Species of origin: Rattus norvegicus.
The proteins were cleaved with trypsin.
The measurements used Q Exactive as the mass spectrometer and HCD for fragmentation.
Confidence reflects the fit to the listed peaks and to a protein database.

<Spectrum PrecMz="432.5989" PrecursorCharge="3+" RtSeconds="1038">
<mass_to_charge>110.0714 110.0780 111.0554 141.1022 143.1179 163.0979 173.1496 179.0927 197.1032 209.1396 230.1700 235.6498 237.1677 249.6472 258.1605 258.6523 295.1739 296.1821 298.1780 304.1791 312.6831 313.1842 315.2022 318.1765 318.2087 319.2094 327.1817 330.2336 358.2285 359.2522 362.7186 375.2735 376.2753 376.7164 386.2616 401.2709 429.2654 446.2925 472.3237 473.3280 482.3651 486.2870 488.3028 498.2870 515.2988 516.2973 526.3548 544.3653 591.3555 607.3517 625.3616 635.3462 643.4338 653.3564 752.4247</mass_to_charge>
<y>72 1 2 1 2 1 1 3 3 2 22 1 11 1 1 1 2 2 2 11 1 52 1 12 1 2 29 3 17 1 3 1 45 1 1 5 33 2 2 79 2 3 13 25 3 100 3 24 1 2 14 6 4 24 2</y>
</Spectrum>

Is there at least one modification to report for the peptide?
Yes. What should be reported: a TMT 6/10/11-plex tag on the N-terminus and a TMT 6/10/11-plex tag on K8.

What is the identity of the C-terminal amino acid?
K, that is, lysine.

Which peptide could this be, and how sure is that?
[TMT6plex]-QASHVAPK[TMT6plex] (99%)

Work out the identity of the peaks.
* 516.2973 = b3
* 473.3280 = y2
* 110.0714 = imm(H)
* 376.2753 = y1
* 429.2654 = b2
* 327.1817 = b4++
* 498.2870 = b3-H2O
* 653.3564 = b4
* 544.3653 = y3
* 230.1700 = cleaved tag
* 358.2285 = b1
* 625.3616 = a4
* 488.3028 = a3
* 318.1765 = b4-H2O++
* 237.1677 = y2++
* 635.3462 = b4-H2O
* 401.2709 = a2
* 643.4338 = y4
* 330.2336 = a1
* 526.3548 = y3-H2O
* 752.4247 = b5
* 376.7164 = b5++
* 359.2522 = y1-NH3

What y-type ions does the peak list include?
y1, y2, y3 and y4.

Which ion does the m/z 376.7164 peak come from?
The peak at m/z 376.7164 is the ion b5++, which here means the first 5 residues (QASHV), charge 2+.

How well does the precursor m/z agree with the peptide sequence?
Theory gives m/z 432.5994; the error is then -1.1 ppm.

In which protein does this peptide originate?
Ceruloplasmin (Cp, P13635), residues 499 to 506.